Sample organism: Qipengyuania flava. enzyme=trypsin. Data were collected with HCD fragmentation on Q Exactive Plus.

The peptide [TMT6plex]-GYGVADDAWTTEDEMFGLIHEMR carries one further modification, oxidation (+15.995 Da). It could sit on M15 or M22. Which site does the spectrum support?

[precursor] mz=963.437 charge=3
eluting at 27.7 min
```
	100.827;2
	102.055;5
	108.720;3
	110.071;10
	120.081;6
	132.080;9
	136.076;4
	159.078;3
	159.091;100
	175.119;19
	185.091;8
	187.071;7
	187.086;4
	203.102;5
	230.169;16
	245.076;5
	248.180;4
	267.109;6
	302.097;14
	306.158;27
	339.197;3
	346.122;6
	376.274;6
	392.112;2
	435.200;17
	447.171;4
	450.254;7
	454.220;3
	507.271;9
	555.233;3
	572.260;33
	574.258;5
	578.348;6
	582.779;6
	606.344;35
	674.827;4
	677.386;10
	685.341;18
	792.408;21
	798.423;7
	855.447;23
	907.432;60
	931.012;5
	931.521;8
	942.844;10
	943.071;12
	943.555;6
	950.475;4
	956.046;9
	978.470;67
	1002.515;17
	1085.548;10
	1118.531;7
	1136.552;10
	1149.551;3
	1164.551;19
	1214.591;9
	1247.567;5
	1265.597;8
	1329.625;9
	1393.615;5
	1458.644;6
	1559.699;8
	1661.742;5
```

With the modification on M15 there is a fit to y2 at 306.158, y4 at 572.260 and y7 at 855.447; with it on M22 there is not. So it is M15: [TMT6plex]-GYGVADDAWTTEDEM[Oxidation]FGLIHEMR.

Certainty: 0.99
Peaks accounted for: 102.055 = imm. E, 110.071 = imm. H, 120.081 = imm. F, 136.076 = imm. Y, 159.091 = imm. W, 175.119 = y1, 185.091 = int. TT-18, 187.071 = int. AD, 203.102 = int. TT, 230.169 = cleaved tag, 245.076 = int. ED, 267.109 = int. HE, 302.097 = int. ADD, 306.158 = y2, 346.122 = int. TED, 392.112 = int. DEM[Oxidation], 435.200 = y3, 447.171 = int. TTED, 450.254 = b2, 507.271 = b3, 555.233 = y4-17, 572.260 = y4, 578.348 = a4, 606.344 = b4, 677.386 = b5, 685.341 = y5, 792.408 = b6, 798.423 = y6, 855.447 = y7, 907.432 = b7, 950.475 = a8, 978.470 = b8, 1002.515 = y8, 1085.548 = y9-64, 1136.552 = a9, 1149.551 = y9, 1164.551 = b9, 1214.591 = y10-64, 1265.597 = b10, 1329.625 = y11-64, 1393.615 = y11